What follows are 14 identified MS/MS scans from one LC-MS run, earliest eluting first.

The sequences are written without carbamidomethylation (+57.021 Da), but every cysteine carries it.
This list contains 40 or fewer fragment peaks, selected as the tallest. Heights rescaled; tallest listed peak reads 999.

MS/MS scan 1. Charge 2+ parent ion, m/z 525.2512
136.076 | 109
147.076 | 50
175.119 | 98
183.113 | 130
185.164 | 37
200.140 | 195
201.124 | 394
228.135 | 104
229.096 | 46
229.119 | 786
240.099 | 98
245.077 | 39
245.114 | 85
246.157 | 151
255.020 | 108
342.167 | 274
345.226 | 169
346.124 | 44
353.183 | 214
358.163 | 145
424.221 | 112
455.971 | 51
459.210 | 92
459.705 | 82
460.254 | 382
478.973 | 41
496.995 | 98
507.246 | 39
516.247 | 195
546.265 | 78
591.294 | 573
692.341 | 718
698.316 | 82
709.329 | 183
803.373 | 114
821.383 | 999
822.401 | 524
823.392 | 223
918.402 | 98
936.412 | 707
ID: LDETMDVAR [very high]
Theoretical neutral mass: 1048.4859 Da | Explained intensity: 67% | Backbone bonds with an ion: 8 of 8 | Species: Homo sapiens | Precursor neutral mass: 1048.488 Da
Fragment assignments:
- 821.383: y7
- 229.119: b2
- 692.341: y6
- 936.412: y8
- 591.294: y5
- 201.124: a2
- 460.254: y4
- 516.247: precursor-H2O 2+
- 345.226: y3
- 246.157: y2
- 358.163: b3
- 803.373: y7-H2O
- 918.402: y8-H2O
- 175.119: y1
- 459.210: b4
- 459.705: y8-H2O 2+
- 346.124: internal DET
- 245.077: internal DE

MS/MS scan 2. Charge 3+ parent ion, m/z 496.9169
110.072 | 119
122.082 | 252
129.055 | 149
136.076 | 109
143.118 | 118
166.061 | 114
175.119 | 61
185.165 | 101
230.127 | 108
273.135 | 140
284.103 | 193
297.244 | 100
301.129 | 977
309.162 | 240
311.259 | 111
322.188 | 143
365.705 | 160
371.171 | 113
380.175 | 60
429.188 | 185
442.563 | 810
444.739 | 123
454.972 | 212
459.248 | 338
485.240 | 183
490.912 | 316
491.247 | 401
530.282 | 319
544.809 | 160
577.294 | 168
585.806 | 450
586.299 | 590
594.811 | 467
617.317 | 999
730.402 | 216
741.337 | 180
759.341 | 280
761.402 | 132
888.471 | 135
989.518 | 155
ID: YHQATGTLSAHFR [very high]
Theoretical neutral mass: 1487.7270 Da | Explained intensity: 80% | Backbone bonds with an ion: 11 of 12 | Precursor neutral mass: 1487.729 Da
Fragment assignments:
- 617.317: y5
- 301.129: b2
- 442.563: y12 3+
- 586.299: y11-NH3 2+
- 594.811: y11 2+
- 585.806: y11-H2O 2+
- 491.247: precursor-NH3 3+
- 459.248: y3
- 530.282: y4
- 490.912: precursor-H2O 3+
- 759.341: b7
- 309.162: y5 2+
- 730.402: y6
- 429.188: b3
- 741.337: b7-H2O
- 365.705: y6 2+
- 989.518: y9
- 322.188: y2
- 273.135: a2
- 888.471: y8
- 444.739: y8 2+
- 110.072: imm(H)
- 371.171: b7-H2O 2+
- 136.076: imm(Y)
- 230.127: y3 2+
- 175.119: y1
- 380.175: b7 2+

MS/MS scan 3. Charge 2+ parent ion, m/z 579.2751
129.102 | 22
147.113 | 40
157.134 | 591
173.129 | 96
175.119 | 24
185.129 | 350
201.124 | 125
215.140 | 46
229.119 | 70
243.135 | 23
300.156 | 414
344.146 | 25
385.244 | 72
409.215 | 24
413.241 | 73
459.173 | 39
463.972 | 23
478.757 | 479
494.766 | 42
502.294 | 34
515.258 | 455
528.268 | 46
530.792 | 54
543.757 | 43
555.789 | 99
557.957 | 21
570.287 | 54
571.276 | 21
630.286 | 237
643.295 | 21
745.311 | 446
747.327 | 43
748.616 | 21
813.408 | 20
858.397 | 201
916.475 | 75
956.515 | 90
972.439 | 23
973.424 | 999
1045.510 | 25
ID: AIDLDN[Deamidated]PQDR [very high]
Theoretical neutral mass: 1156.5360 Da | Explained intensity: 75% | Backbone bonds with an ion: 7 of 9 | Species: Homo sapiens | Precursor neutral mass: 1156.536 Da
Fragment assignments:
- 973.424: y8
- 157.134: a2
- 515.258: y4
- 745.311: y6
- 300.156: b3
- 185.129: b2
- 630.286: y5
- 858.397: y7
- 201.124: internal ID-CO
- 413.241: b4
- 385.244: a4
- 229.119: internal ID
- 528.268: b5
- 543.757: y9 2+
- 459.173: internal DLDN[Deamidated]
- 344.146: internal DLD
- 175.119: y1
- 643.295: b6

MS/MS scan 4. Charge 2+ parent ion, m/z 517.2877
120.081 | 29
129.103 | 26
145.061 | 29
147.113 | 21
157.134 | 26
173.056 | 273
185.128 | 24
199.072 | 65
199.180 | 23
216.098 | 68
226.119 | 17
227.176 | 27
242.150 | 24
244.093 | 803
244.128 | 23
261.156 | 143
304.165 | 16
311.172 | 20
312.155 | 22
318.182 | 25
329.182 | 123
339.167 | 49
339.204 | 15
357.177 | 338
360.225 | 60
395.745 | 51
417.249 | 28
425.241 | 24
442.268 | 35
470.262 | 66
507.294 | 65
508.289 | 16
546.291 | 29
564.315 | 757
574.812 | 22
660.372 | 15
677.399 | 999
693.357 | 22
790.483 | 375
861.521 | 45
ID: DGAILGFVNK [very high]
Theoretical neutral mass: 1032.5604 Da | Explained intensity: 95% | Backbone bonds with an ion: 8 of 9 | Precursor neutral mass: 1032.561 Da
Fragment assignments:
- 677.399: y6
- 244.093: b3
- 564.315: y5
- 790.483: y7
- 357.177: b4
- 173.056: b2
- 261.156: y2
- 329.182: a4
- 216.098: a3
- 470.262: b5
- 507.294: y4
- 360.225: y3
- 395.745: y7 2+
- 339.167: b4-H2O
- 861.521: y8
- 442.268: a5
- 145.061: a2
- 120.081: imm(F)
- 417.249: internal LGFV
- 227.176: internal IL
- 157.134: internal AI-CO
- 129.103: y1-H2O
- 318.182: internal LGF
- 185.128: internal AI
- 242.150: internal GAI
- 199.180: internal IL-CO
- 244.128: y2-NH3
- 147.113: y1
- 304.165: internal GFV
- 660.372: y6-NH3
- 339.204: y6 2+

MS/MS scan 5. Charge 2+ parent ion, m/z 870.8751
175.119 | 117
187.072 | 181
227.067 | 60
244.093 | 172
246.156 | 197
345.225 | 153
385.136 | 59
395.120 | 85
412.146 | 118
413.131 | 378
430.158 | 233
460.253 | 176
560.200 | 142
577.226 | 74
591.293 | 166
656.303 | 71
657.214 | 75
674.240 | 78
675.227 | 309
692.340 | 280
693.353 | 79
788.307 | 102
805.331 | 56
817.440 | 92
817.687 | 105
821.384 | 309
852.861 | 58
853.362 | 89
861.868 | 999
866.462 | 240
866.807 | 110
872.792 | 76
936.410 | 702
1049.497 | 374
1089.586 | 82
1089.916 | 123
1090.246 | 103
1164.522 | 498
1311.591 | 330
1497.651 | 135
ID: QDGEFDLDETMDVAR [very high]
Theoretical neutral mass: 1739.7308 Da | Explained intensity: 82% | Backbone bonds with an ion: 12 of 14 | Species: Homo sapiens | Precursor neutral mass: 1739.736 Da
Fragment assignments:
- 861.868: precursor-H2O 2+
- 936.410: y8
- 1164.522: y10
- 413.131: b4-NH3
- 1049.497: y9
- 1311.591: y11
- 675.227: b6-NH3
- 821.384: y7
- 692.340: y6
- 430.158: b4
- 246.156: y2
- 187.072: internal GE
- 460.253: y4
- 244.093: b2
- 591.293: y5
- 345.225: y3
- 560.200: b5-NH3
- 1497.651: y13
- 412.146: b4-H2O
- 175.119: y1
- 788.307: b7-NH3
- 674.240: b6-H2O
- 577.226: b5
- 656.303: y11 2+
- 227.067: b2-NH3
- 805.331: b7

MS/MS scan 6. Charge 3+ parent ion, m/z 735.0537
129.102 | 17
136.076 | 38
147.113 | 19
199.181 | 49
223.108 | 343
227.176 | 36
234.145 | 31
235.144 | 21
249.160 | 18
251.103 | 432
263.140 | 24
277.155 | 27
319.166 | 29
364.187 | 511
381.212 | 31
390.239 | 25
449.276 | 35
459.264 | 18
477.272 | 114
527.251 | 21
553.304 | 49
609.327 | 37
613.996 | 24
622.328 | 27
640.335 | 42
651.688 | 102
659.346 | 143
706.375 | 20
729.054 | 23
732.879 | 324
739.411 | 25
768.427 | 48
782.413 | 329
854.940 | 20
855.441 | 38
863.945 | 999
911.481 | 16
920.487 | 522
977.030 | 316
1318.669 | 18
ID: SYLIYVFPDRPKDEVFSK [very high]
Theoretical neutral mass: 2202.1361 Da | Explained intensity: 97% | Backbone bonds with an ion: 11 of 17 | Species: Homo sapiens | Precursor neutral mass: 2202.139 Da
Fragment assignments:
- 863.945: y14 2+
- 920.487: y15 2+
- 364.187: b3
- 251.103: b2
- 223.108: a2
- 782.413: y13 2+
- 732.879: y12 2+
- 977.030: y16 2+
- 659.346: y11 2+
- 477.272: b4
- 651.688: y16 3+
- 199.181: internal LI-CO
- 553.304: y9 2+
- 640.335: b5
- 855.441: y14-H2O 2+ iso1
- 136.076: imm(Y)
- 609.327: y5
- 227.176: internal LI
- 449.276: a4
- 381.212: y3
- 234.145: y2
- 277.155: internal YL
- 622.328: b5-H2O
- 390.239: internal YLI
- 739.411: b6
- 263.140: internal YV
- 613.996: y15 3+
- 729.054: precursor-H2O 3+
- 235.144: internal YV-CO
- 854.940: y14-H2O 2+
- 147.113: y1
- 459.264: b4-H2O
- 249.160: internal YL-CO
- 129.102: y1-H2O
- 911.481: y15-H2O 2+

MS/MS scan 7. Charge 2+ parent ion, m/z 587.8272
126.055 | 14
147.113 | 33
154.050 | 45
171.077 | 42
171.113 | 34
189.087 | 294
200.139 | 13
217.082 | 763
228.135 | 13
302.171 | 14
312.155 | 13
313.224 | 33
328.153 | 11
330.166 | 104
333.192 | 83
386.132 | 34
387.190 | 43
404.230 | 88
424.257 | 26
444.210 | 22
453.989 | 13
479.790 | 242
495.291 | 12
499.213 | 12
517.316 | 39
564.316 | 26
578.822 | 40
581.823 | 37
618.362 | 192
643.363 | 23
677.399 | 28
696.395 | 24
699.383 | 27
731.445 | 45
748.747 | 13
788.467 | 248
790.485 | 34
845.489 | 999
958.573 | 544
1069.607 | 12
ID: SEIGGITIAWK [very high]
Theoretical neutral mass: 1173.6394 Da | Explained intensity: 89% | Backbone bonds with an ion: 9 of 10 | Precursor neutral mass: 1173.640 Da
Fragment assignments:
- 845.489: y8
- 217.082: b2
- 958.573: y9
- 189.087: a2
- 788.467: y7
- 479.790: y9 2+
- 618.362: y5
- 330.166: b3
- 404.230: y3
- 333.192: y2
- 731.445: y6
- 387.190: b4
- 578.822: precursor-H2O 2+
- 517.316: y4
- 171.113: internal IG
- 147.113: y1
- 444.210: b5
- 302.171: a3
- 312.155: b3-H2O
- 228.135: internal IGG
- 1069.607: y10-H2O

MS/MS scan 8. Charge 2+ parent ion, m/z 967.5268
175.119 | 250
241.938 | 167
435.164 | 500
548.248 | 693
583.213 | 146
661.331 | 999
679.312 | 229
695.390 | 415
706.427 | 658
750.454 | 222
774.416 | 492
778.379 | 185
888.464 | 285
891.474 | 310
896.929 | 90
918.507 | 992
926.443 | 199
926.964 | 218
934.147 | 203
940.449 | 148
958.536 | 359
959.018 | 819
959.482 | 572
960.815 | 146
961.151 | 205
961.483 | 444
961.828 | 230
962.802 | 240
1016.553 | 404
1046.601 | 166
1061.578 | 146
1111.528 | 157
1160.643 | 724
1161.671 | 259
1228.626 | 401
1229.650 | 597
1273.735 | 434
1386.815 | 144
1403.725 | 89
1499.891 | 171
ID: [Gln->pyro-Glu]-QAHDLLINKPDGTFLLR [very high]
Theoretical neutral mass: 1933.0421 Da | Explained intensity: 59% | Backbone bonds with an ion: 8 of 16 | Precursor neutral mass: 1933.039 Da
Fragment assignments:
- 661.331: b6
- 918.507: y8
- 959.018: precursor-NH3 2+
- 1160.643: y10
- 548.248: b5
- 706.427: y6
- 435.164: b4
- 774.416: b7
- 1273.735: y11
- 1016.553: b9
- 1228.626: b11
- 888.464: b8
- 175.119: y1
- 750.454: y13 2+
- 1499.891: y13
- 1046.601: y9
- 1386.815: y12

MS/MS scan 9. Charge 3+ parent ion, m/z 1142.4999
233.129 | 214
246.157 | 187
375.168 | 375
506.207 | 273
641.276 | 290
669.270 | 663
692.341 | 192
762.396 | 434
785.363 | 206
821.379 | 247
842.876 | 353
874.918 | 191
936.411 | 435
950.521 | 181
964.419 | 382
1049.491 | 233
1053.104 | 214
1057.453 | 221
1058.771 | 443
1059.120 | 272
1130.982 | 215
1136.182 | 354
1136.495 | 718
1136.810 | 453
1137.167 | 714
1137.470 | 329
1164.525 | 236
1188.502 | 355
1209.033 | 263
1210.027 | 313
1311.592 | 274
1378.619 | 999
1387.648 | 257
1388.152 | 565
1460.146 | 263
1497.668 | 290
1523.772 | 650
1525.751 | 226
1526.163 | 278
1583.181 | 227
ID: PYNMYPQNPDHVLDQDGEFDLDETMDVAR at M+1 [high]
Theoretical neutral mass: 3423.4660 Da | Explained intensity: 56% | Backbone bonds with an ion: 14 of 28 | Species: Homo sapiens | Precursor neutral mass: 3424.478 Da (M+1 peak)
Fragment assignments:
- 1378.619: y24 2+
- 1136.495: precursor-NH3 3+
- 669.270: b5
- 936.411: y8
- 964.419: b16 2+
- 375.168: b3
- 1188.502: b20 2+
- 842.876: b14 2+
- 1497.668: y13
- 641.276: a5
- 1311.592: y11
- 506.207: b4
- 1460.146: y25 2+
- 1209.033: y21 2+
- 821.379: y7
- 1164.525: y10
- 1049.491: y9
- 1057.453: b18 2+
- 1130.982: b19 2+
- 233.129: a2
- 785.363: b13 2+
- 692.341: y6
- 246.157: y2

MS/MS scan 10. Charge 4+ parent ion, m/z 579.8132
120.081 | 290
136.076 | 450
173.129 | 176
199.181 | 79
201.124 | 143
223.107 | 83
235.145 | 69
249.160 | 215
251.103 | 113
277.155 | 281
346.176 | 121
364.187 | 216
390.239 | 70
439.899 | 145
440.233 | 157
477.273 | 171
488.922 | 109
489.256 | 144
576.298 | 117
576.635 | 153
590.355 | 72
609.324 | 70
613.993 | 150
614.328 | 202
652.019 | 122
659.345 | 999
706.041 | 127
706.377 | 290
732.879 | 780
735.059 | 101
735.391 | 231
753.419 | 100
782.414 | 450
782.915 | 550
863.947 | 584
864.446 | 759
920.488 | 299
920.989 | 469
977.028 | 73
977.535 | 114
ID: LSYLIYVFPDRPKDEVFSK [very high]
Theoretical neutral mass: 2315.2202 Da | Explained intensity: 97% | Backbone bonds with an ion: 9 of 18 | Species: Homo sapiens | Precursor neutral mass: 2315.224 Da
Fragment assignments:
- 659.345: y11 2+
- 732.879: y12 2+
- 864.446: y14 2+ iso1
- 863.947: y14 2+
- 782.915: y13 2+ iso1
- 920.989: y15 2+ iso1
- 782.414: y13 2+
- 136.076: imm(Y)
- 920.488: y15 2+
- 120.081: imm(F)
- 706.377: y17 3+ iso1
- 277.155: internal YL
- 735.391: y18 3+ iso1
- 364.187: b3
- 249.160: internal YL-CO
- 614.328: y15 3+ iso1
- 173.129: a2
- 477.273: b4
- 440.233: y11 3+ iso1
- 576.635: y14 3+ iso1
- 613.993: y15 3+
- 439.899: y11 3+
- 489.256: y12 3+ iso1
- 201.124: b2
- 706.041: y17 3+
- 346.176: b3-H2O
- 576.298: y14 3+
- 977.535: y16 2+ iso1
- 251.103: internal SY
- 488.922: y12 3+
- 735.059: y18 3+
- 753.419: b6
- 223.107: internal SY-CO
- 977.028: y16 2+
- 590.355: b5
- 390.239: internal YLI
- 609.324: y5

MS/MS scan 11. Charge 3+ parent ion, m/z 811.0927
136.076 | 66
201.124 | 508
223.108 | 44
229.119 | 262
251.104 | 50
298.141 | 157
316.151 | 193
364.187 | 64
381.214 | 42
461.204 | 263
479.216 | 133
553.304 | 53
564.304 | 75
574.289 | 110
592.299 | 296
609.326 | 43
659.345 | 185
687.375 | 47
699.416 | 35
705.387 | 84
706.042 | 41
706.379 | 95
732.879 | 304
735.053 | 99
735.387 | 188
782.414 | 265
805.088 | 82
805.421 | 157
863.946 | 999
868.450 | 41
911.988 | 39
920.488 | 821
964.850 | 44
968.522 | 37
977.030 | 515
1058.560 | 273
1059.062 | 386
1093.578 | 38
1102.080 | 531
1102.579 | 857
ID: DLSYLIYVFPDRPKDEVFSK [very high]
Theoretical neutral mass: 2430.2471 Da | Explained intensity: 98% | Backbone bonds with an ion: 11 of 19 | Species: Homo sapiens | Precursor neutral mass: 2430.256 Da
Fragment assignments:
- 863.946: y14 2+
- 1102.579: y18 2+ iso1
- 920.488: y15 2+
- 1102.080: y18 2+
- 977.030: y16 2+
- 201.124: a2
- 1059.062: y17 2+ iso1
- 732.879: y12 2+
- 592.299: b5
- 1058.560: y17 2+
- 782.414: y13 2+
- 461.204: b4-H2O
- 229.119: b2
- 316.151: b3
- 735.387: y18 3+ iso1
- 659.345: y11 2+
- 805.421: precursor-NH3 3+
- 298.141: b3-H2O
- 479.216: b4
- 574.289: b5-H2O
- 735.053: y18 3+
- 706.379: y17 3+ iso1
- 705.387: b6
- 805.088: precursor-H2O 3+
- 564.304: a5
- 136.076: imm(Y)
- 364.187: y3-NH3
- 553.304: y9 2+
- 251.104: internal SY
- 687.375: b6-H2O
- 223.108: internal SY-CO
- 609.326: y5
- 381.214: y3
- 868.450: b7
- 706.042: y17 3+
- 968.522: y16-NH3 2+

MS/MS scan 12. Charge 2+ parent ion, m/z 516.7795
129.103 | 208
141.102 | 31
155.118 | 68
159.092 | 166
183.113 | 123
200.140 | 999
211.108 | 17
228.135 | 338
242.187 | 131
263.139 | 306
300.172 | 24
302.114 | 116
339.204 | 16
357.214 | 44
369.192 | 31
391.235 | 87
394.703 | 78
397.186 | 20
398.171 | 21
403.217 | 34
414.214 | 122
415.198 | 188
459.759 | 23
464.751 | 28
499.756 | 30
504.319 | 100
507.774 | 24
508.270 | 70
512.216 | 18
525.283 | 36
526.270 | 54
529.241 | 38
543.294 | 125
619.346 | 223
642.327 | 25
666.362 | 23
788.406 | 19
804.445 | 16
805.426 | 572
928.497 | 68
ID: NLWN[Deamidated]LKPF [very high]
Theoretical neutral mass: 1031.5440 Da | Explained intensity: 84% | Backbone bonds with an ion: 6 of 7 | Species: Homo sapiens | Precursor neutral mass: 1031.544 Da
Fragment assignments:
- 200.140: a2
- 805.426: y6
- 228.135: b2
- 263.139: y2
- 619.346: y5
- 415.198: internal LWN[Deamidated]
- 159.092: imm(W)
- 242.187: internal LK
- 543.294: internal WN[Deamidated]LK
- 414.214: b3
- 302.114: internal WN[Deamidated]
- 504.319: y4
- 391.235: y3
- 394.703: y6-NH3 2+
- 508.270: precursor-NH3 2+
- 357.214: internal N[Deamidated]LK
- 529.241: b4
- 403.217: y6 2+
- 642.327: b5
- 507.774: precursor-H2O 2+
- 300.172: internal LW
- 459.759: y7 2+
- 397.186: b3-NH3
- 788.406: y6-NH3
- 512.216: b4-NH3
- 211.108: b2-NH3

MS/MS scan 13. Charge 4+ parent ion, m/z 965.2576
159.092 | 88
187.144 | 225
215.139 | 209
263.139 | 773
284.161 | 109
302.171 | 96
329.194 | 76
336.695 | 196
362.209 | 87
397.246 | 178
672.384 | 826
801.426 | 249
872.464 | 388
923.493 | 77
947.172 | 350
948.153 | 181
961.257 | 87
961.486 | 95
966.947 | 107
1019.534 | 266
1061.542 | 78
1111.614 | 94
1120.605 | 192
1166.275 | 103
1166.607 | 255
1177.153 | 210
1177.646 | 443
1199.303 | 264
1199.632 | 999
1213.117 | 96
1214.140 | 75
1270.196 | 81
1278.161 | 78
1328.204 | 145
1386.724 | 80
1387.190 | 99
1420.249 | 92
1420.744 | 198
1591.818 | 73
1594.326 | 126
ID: TLSLPVVVIVHGSQDHNATATVLWDNAFAEPGRVPF [high]
Theoretical neutral mass: 3856.9901 Da | Explained intensity: 83% | Backbone bonds with an ion: 12 of 35 | Species: Homo sapiens | Precursor neutral mass: 3857.001 Da
Fragment assignments:
- 1199.632: b34 3+ iso1
- 672.384: y6
- 263.139: y2
- 1177.646: b23 2+ iso1
- 872.464: y8
- 947.172: b27 3+
- 1019.534: y9
- 1199.303: b34 3+
- 1166.607: b33 3+ iso1
- 801.426: y7
- 187.144: a2
- 1177.153: b23 2+
- 215.139: b2
- 1420.744: b27 2+ iso1
- 336.695: y6 2+
- 1120.605: b22 2+
- 397.246: b4-H2O
- 284.161: b3-H2O
- 1166.275: b33 3+
- 302.171: b3
- 1111.614: b22-H2O 2+
- 1420.249: b27 2+
- 159.092: imm(W)
- 362.209: y3
- 1270.196: b24 2+
- 923.493: b26 3+

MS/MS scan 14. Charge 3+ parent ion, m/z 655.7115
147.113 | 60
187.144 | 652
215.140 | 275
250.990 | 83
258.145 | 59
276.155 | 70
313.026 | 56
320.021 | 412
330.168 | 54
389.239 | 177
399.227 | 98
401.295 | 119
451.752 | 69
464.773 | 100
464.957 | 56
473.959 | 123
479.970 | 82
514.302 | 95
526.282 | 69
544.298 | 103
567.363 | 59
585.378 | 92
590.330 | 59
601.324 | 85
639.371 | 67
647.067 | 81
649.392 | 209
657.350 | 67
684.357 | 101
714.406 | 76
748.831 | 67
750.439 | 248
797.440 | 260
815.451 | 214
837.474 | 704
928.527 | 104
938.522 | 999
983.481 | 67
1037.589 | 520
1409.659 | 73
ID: TITDIISALVTSTFIIEK [very high]
Theoretical neutral mass: 1964.1082 Da | Explained intensity: 70% | Backbone bonds with an ion: 11 of 17 | Precursor neutral mass: 1964.113 Da
Fragment assignments:
- 938.522: y8
- 837.474: y7
- 187.144: a2
- 1037.589: y9
- 215.140: b2
- 797.440: b8-H2O
- 750.439: y6
- 815.451: b8
- 649.392: y5
- 389.239: y3
- 928.527: b9
- 544.298: b5
- 276.155: y2
- 526.282: b5-H2O
- 639.371: b6-H2O
- 147.113: y1
- 258.145: y2-H2O
- 330.168: internal ITD

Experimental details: The sample comes from Homo sapiens. Fragmentation method: HCD.